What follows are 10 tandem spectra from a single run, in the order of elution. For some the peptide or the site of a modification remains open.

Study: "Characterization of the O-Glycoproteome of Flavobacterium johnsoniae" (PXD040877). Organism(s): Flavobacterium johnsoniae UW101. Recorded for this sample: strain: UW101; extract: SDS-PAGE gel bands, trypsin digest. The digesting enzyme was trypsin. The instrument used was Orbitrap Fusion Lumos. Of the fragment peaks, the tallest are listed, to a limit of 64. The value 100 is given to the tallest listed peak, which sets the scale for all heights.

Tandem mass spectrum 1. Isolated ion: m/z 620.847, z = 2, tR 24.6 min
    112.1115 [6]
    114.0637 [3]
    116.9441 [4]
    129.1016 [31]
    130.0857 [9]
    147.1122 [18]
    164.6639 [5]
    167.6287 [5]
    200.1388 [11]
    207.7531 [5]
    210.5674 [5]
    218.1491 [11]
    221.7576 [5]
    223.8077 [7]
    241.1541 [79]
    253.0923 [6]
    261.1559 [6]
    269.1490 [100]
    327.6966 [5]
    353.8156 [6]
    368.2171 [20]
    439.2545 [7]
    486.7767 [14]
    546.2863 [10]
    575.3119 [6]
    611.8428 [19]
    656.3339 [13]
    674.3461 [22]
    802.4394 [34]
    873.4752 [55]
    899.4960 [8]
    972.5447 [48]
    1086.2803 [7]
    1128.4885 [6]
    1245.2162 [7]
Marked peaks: 147.1122 -> y1 +K; 218.1491 -> y2 +A; 546.2863 -> y5 +EAQ; 674.3461 -> y6 +Q; 802.4394 -> y7 +K; 873.4752 -> y8 +A; 972.5447 -> y9 +V; 486.7767 -> y9++; 269.1490 -> b2 +(+26)-EL; 368.2171 -> b3 +V; 439.2545 -> b4 +A; 129.1016 -> y1-H2O; 130.0857 -> y1-NH3; 200.1388 -> y2-H2O; 656.3339 -> y6-H2O; 241.1541 -> a2; 611.8428 -> p-H2O++
Top candidate: (+26)-ELVAKQEAQAK (prob. 0.90)
Mods: an acetaldehyde adduct on the N-terminus | Explained intensity: 83% | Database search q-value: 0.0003 | Taxon: Flavobacterium johnsoniae | Stretches of unproven order: E1-L2, E7-Q9

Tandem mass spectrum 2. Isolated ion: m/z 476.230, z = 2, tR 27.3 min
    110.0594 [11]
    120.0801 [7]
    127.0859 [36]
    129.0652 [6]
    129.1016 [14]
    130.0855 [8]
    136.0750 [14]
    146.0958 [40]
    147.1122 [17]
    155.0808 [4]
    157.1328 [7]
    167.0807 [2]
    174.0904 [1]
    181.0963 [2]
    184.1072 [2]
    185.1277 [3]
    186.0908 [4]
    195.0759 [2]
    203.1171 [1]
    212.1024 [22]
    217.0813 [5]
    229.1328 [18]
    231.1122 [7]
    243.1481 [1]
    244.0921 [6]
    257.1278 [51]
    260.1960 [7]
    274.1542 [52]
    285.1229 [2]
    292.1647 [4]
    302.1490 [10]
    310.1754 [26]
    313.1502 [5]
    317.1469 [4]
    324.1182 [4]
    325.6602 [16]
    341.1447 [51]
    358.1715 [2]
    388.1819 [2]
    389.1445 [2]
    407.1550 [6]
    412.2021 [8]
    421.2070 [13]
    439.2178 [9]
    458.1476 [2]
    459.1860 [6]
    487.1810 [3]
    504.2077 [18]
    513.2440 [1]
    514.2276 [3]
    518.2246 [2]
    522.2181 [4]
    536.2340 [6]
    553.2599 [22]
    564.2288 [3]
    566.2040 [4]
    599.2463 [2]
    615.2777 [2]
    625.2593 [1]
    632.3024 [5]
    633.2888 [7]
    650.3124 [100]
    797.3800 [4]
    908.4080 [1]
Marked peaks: 147.1122 -> y1 +K; 310.1754 -> y2 +Y; 439.2178 -> y3 +E; 553.2599 -> y4 +N; 650.3124 -> y5 +P; 325.6602 -> y5++; 797.3800 -> y6 +F; 155.0808 -> b1 +(+26)-Q; 302.1490 -> b2 +F; 513.2440 -> b4 +PN; 129.1016 -> y1-H2O; 130.0855 -> y1-NH3; 292.1647 -> y2-H2O; 421.2070 -> y3-H2O; 536.2340 -> y4-NH3; 632.3024 -> y5-H2O; 633.2888 -> y5-NH3; 317.1469 -> y5-NH3++; 285.1229 -> b2-NH3; 625.2593 -> b5-NH3; 127.0859 -> a1; 274.1542 -> a2; 184.1072 -> int(PN-CO); 212.1024 -> int(PN); 244.0921 -> int(NE); 341.1447 -> int(PNE); 389.1445 -> int(NEY-H2O); 407.1550 -> int(NEY); 504.2077 -> int(PNEY); 120.0801 -> imm F; 136.0750 -> imm Y
Top candidate: (+26)-QFPNEYK (prob. 0.85)
Mods: an acetaldehyde adduct on the N-terminus | Explained intensity: 69% | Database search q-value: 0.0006 | Taxon: Flavobacterium johnsoniae | Stretches of unproven order: none

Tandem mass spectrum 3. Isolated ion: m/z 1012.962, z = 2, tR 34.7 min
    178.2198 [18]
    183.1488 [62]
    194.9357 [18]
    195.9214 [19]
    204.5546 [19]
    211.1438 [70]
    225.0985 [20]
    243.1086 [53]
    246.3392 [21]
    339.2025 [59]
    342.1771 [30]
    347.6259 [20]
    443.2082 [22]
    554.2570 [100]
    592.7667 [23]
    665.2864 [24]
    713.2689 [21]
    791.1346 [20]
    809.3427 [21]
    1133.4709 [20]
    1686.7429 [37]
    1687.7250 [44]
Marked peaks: 243.1086 -> y2 +HS; 342.1771 -> y3 +V; 554.2570 -> y5 +PD; 211.1438 -> b2 +PI; 339.2025 -> b3 +Q; 225.0985 -> y2-H2O; 665.2864 -> y6-NH3; 183.1488 -> a2
Top candidate: PIQPQSGYEDDIQPDVHS (prob. 0.90)
Mods: none | Formula: C87H129N23O33 | Explained intensity: 56% | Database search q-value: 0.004 | Taxon: Flavobacterium johnsoniae | Stretches of unproven order: P1-I2, P4-Q13, P14-D15, H17-S18

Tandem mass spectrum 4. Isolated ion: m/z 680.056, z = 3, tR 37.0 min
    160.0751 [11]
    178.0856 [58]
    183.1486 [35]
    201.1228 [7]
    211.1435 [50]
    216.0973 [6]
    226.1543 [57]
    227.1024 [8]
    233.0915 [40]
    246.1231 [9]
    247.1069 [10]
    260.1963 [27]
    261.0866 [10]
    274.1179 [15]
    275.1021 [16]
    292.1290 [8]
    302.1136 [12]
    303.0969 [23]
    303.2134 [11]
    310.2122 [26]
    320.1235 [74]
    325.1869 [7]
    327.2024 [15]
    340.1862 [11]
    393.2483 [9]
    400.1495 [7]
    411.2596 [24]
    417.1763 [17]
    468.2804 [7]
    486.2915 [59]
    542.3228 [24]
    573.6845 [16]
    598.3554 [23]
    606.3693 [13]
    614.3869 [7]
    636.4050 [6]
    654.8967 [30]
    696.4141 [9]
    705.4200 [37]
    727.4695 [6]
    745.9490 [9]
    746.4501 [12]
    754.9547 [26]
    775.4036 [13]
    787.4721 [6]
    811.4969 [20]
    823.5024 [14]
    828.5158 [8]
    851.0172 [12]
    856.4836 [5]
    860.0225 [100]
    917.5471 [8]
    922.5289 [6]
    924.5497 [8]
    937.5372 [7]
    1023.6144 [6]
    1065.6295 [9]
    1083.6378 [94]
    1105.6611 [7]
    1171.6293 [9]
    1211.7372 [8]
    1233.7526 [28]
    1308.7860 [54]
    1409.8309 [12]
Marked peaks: 260.1963 -> y2 +LK; 486.2915 -> y4 +PE; 614.3869 -> y5 +K; 727.4695 -> y6 +L; 828.5158 -> y7 +T; 1083.6378 -> y10 +PGT; 542.3228 -> y10++; 1211.7372 -> y11 +K; 606.3693 -> y11++; 1308.7860 -> y12 +P; 654.8967 -> y12++; 1409.8309 -> y13 +T; 705.4200 -> y13++; 754.9547 -> y14++ +V; 811.4969 -> y15++ +L; 860.0225 -> y16++ +P; 573.6845 -> y16+++; 320.1235 -> b2 +(ac)-YN; 417.1763 -> b3 +P; 468.2804 -> y4-H2O; 1065.6295 -> y10-H2O; 696.4141 -> y13-H2O++; 745.9490 -> y14-H2O++; 851.0172 -> y16-H2O++; 302.1136 -> b2-H2O; 303.0969 -> b2-NH3; 400.1495 -> b3-NH3; 178.0856 -> a1; 292.1290 -> a2; 183.1486 -> int(PL-CO); 201.1228 -> int(VT); 211.1435 -> int(PL); 226.1543 -> int(PK); 227.1024 -> int(PE); 310.2122 -> int(PLV); 325.1869 -> int(NPL); 327.2024 -> int(TPK); 340.1862 -> int(PEL); 411.2596 -> int(PLVT); 598.3554 -> int(PGTTLK); 636.4050 -> int(PLVTPK); 746.4501 -> y14-H2O++ 13C
Top candidate: (ac)-YNPLVTPKPGTTLKPELK (prob. 0.30)

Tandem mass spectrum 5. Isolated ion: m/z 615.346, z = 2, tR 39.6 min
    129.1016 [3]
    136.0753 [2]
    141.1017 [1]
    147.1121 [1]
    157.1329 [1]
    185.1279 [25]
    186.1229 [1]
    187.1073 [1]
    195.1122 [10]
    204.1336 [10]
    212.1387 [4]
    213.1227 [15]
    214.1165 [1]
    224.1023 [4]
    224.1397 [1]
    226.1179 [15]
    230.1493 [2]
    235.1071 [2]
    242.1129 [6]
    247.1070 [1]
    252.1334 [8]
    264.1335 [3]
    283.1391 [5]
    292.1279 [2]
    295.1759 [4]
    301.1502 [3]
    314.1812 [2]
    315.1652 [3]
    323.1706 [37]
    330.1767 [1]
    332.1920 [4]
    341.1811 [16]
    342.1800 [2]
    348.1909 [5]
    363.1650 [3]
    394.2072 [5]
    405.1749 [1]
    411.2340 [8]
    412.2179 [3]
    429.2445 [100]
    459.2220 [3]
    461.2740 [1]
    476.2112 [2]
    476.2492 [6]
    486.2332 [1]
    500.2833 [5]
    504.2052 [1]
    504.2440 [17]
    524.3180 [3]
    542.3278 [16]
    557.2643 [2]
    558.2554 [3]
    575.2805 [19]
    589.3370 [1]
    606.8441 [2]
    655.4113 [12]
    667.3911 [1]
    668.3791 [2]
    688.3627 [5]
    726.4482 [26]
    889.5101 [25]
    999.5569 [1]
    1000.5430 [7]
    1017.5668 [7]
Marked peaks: 147.1121 -> y1 +K; 204.1336 -> y2 +G; 332.1920 -> y3 +Q; 429.2445 -> y4 +P; 542.3278 -> y5 +L; 655.4113 -> y6 +L; 726.4482 -> y7 +A; 889.5101 -> y8 +Y; 1017.5668 -> y9 +Q; 213.1227 -> b2 +(+26)-VS; 341.1811 -> b3 +Q; 504.2440 -> b4 +Y; 575.2805 -> b5 +A; 688.3627 -> b6 +L; 129.1016 -> y1-H2O; 186.1229 -> y2-H2O; 187.1073 -> y2-NH3; 314.1812 -> y3-H2O; 315.1652 -> y3-NH3; 411.2340 -> y4-H2O; 412.2179 -> y4-NH3; 1000.5430 -> y9-NH3; 195.1122 -> b2-H2O; 323.1706 -> b3-H2O; 486.2332 -> b4-H2O; 557.2643 -> b5-H2O; 558.2554 -> b5-NH3; 185.1279 -> a2; 476.2492 -> a4; 226.1179 -> int(PQ); 235.1071 -> int(YA); 264.1335 -> int(QY-CO); 283.1391 -> int(PQG); 292.1279 -> int(QY); 348.1909 -> int(YAL); 363.1650 -> int(QYA); 461.2740 -> int(YALL); 136.0753 -> imm Y
Top candidate: (+26)-VSQYALLPQGK (prob. 0.90)
Mods: an acetaldehyde adduct on the N-terminus | Explained intensity: 86% | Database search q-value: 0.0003 | Taxon: Flavobacterium johnsoniae | Stretches of unproven order: V1-S2

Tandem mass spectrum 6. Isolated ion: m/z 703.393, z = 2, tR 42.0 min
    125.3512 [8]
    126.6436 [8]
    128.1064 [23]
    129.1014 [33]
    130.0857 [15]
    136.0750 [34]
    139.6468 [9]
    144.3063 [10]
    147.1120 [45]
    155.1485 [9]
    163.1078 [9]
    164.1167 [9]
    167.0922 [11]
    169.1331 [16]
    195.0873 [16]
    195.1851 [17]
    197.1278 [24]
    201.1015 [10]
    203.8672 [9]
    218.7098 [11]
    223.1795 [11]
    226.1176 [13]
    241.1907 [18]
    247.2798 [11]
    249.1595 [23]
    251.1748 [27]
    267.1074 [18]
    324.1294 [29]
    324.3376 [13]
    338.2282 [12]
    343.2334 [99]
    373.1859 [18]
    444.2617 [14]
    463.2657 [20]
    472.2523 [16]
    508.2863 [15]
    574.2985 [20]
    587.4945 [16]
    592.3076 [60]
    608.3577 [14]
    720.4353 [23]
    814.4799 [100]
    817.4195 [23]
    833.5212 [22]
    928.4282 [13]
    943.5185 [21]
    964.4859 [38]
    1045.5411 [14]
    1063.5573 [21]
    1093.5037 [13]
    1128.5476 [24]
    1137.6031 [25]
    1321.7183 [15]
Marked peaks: 147.1120 -> y1 +K; 343.2334 -> y3 +PV; 814.4799 -> y8; 943.5185 -> y9 +E; 1137.6031 -> y11 +GH; 463.2657 -> b4; 592.3076 -> b5 +E; 817.4195 -> b8 +PGA; 964.4859 -> b9 +F; 1063.5573 -> b10 +V; 129.1014 -> y1-H2O; 130.0857 -> y1-NH3; 251.1748 -> b2-H2O; 574.2985 -> b5-H2O; 1045.5411 -> b10-H2O; 128.1064 -> a1; 241.1907 -> a2; 167.0922 -> int(GH-CO); 169.1331 -> int(VP-CO); 195.0873 -> int(GH); 197.1278 -> int(VP); 226.1176 -> int(PGA); 267.1074 -> int(HE); 324.1294 -> int(GHE); 373.1859 -> int(PGAF); 472.2523 -> int(PGAFV)
Top candidate: (ac)-LLGHEPGAFVPVK (prob. 0.85)
Mods: acetylation on the N-terminus | Formula: C67H104N16O17 | Explained intensity: 67% | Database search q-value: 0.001 | Taxon: Flavobacterium johnsoniae | Stretches of unproven order: L1-L2, G3-H4, P6-A8, P11-V12

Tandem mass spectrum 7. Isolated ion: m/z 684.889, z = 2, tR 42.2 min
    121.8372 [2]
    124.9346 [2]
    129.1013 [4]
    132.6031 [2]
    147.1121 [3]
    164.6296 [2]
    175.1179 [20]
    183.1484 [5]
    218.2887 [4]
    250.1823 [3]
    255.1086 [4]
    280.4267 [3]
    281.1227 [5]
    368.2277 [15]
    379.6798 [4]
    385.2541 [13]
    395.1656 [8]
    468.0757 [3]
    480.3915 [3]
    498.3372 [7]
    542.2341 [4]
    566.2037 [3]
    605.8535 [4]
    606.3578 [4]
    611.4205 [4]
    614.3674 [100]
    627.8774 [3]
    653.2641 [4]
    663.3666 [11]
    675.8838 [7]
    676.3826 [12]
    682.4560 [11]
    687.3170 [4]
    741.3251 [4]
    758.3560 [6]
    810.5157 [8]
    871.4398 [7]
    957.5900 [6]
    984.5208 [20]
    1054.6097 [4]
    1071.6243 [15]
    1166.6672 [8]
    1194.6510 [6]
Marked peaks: 175.1179 -> y1 +R; 385.2541 -> y3 +PL; 498.3372 -> y4 +L; 611.4205 -> y5 +I; 682.4560 -> y6 +A; 810.5157 -> y7 +Q; 957.5900 -> y8 +F; 1071.6243 -> y9 +N; 614.3674 -> y10++ +R; 687.3170 -> b5; 758.3560 -> b6 +A; 379.6798 -> b6++; 871.4398 -> b7 +I; 984.5208 -> b8 +L; 1194.6510 -> b10 +PL; 368.2277 -> y3-NH3; 605.8535 -> y10-NH3++; 281.1227 -> b2-NH3; 395.1656 -> b3-NH3; 542.2341 -> b4-NH3; 741.3251 -> b6-NH3; 1166.6672 -> a10; 675.8838 -> p-H2O++; 606.3578 -> y10-NH3++ 13C
Top candidate: (+26)-DRNFQAILPLR (prob. 0.90)
Mods: an acetaldehyde adduct on the N-terminus | Explained intensity: 79% | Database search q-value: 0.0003 | Taxon: Flavobacterium johnsoniae | Stretches of unproven order: P9-L10

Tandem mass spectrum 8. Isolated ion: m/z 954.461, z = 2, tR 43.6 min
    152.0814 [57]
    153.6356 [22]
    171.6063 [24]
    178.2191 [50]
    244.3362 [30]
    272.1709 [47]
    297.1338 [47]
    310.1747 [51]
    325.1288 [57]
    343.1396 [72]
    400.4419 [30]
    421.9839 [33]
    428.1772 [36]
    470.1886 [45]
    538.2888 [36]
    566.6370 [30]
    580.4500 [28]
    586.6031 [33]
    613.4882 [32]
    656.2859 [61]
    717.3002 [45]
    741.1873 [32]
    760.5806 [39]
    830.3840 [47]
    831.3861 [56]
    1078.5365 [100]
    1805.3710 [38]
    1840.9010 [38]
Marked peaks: 310.1747 -> y2 +YK; 538.2888 -> y4 +DL; 1078.5365 -> y9; 343.1396 -> b2 +(ac)-HY; 717.3002 -> b5 +LM(ox)N; 830.3840 -> b6 +I; 325.1288 -> b2-H2O; 152.0814 -> a1; 428.1772 -> int(PTND); 656.2859 -> int(PTNDID)
Top candidate: (ac)-HYLM(ox)NIPTNDIDLYK (prob. 0.35)

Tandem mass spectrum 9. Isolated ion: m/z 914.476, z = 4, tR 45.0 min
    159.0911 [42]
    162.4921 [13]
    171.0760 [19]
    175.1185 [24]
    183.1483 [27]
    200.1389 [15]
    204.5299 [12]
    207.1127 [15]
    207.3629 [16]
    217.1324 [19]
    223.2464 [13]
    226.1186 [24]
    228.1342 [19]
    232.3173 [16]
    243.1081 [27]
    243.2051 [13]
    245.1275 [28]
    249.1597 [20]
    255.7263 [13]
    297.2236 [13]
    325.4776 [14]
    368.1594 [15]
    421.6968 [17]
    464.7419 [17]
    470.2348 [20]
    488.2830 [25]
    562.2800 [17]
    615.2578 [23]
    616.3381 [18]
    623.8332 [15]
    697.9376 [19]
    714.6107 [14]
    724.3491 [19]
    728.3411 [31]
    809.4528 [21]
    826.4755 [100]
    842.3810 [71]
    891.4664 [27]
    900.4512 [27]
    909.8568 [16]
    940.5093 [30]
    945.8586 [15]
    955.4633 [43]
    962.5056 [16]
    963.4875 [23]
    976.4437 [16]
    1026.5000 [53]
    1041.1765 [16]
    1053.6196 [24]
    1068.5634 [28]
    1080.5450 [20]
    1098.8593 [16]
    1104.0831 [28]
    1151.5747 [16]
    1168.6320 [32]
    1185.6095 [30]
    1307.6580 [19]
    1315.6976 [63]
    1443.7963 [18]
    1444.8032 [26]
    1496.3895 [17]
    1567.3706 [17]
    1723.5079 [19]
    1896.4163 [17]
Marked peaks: 488.2830 -> y4; 616.3381 -> y5 +Q; 826.4755 -> y7 +PI; 940.5093 -> y8 +N; 1053.6196 -> y9 +I; 1168.6320 -> y10 +D; 1315.6976 -> y11 +F; 1443.7963 -> y12 +K; 615.2578 -> b6; 728.3411 -> b7 +I; 842.3810 -> b8 +N; 421.6968 -> b8++; 955.4633 -> b9 +I; 1026.5000 -> b10 +A; 562.2800 -> b11++ +P; 963.4875 -> b18++; 809.4528 -> y7-NH3; 171.0760 -> b2-H2O; 891.4664 -> b9-CH4SO; 962.5056 -> b10-CH4SO; 200.1389 -> int(IN-CO); 217.1324 -> int(PF-CO); 228.1342 -> int(IN); 243.1081 -> int(QN); 245.1275 -> int(PF); 470.2348 -> int(IQNN); 159.0911 -> imm W; 1444.8032 -> y12 13C
Top candidate: TSAM(ox)HAINIAPFIKNDANWVKFDINPIQNNIK as its M+1 isotope (prob. 0.85); or TSAMH(ox)AINIAPFIKNDANWVKFDINPIQNNIK as its M+1 isotope (prob. 0.05)
Mods: oxidation on M4 | Formula: C165H257N45O47S | Explained intensity: 57% | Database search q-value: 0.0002 | Taxon: Flavobacterium johnsoniae | Stretches of unproven order: T1-A6, F12-N18, W19-V20, P26-I27, N29-K32

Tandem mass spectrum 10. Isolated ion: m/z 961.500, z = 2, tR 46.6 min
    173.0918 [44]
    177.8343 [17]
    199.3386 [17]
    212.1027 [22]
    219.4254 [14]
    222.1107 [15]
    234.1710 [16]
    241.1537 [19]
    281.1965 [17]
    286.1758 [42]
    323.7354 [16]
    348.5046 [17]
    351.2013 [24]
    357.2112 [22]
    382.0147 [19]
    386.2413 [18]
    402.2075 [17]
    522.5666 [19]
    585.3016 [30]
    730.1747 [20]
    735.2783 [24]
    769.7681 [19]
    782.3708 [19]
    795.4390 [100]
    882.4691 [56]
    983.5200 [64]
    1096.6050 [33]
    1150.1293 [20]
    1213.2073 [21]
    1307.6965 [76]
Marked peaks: 351.2013 -> y3 +GFK; 585.3016 -> y5 +SF; 795.4390 -> y7 +PL; 882.4691 -> y8 +S; 983.5200 -> y9 +T; 1096.6050 -> y10 +L; 1307.6965 -> y12 +PN; 173.0918 -> b2 +TA; 286.1758 -> b3 +L; 357.2112 -> b4 +A; 212.1027 -> int(NP)
Top candidate: TALAGSNPNLTSPLSFGFK (prob. 0.99)
Mods: none | Formula: C87H136N22O27 | Explained intensity: 60% | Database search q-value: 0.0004 | Taxon: Flavobacterium johnsoniae | Stretches of unproven order: T1-A2, G5-N7, P8-N9, P13-L14, S15-F16, G17-K19